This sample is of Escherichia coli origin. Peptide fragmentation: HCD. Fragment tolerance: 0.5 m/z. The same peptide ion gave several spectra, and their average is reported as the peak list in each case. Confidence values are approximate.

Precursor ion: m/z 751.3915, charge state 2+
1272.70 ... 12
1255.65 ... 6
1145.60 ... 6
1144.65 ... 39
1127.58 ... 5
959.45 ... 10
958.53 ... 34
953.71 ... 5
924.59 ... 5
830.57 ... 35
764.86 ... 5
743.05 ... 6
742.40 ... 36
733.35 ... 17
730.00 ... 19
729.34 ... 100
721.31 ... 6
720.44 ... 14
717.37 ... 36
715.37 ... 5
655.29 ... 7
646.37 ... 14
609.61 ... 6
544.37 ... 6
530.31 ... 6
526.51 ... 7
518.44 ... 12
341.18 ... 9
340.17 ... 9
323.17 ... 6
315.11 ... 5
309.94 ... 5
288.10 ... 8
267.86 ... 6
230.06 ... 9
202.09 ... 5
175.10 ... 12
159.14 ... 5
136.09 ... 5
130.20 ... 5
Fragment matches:
* 1144.65 = y9
* 717.37 = y6
* 742.40 = p-18^2+
* 830.57 = y7
* 958.53 = y8
* 646.37 = y5
* 175.10 = y1
* 518.44 = y4
* 1272.70 = y10
* 959.45 = y8 iso1
* 340.17 = b3-18
* 230.06 = b2
* 288.10 = y2
* 655.29 = b5-17
* 1255.65 = y10-17
* 544.37 = b4
* 1145.60 = y9 iso1
* 202.09 = a2
* 1127.58 = y9-17
* 159.14 = W immonium
Peptide matches:
#1 QTQWQLAQTEIR	99%
Modifications: none; Molecular formula: C65H104N20O21; Explained intensity: 56%; Residues whose order the peaks leave open: Q1-T2, T9-E10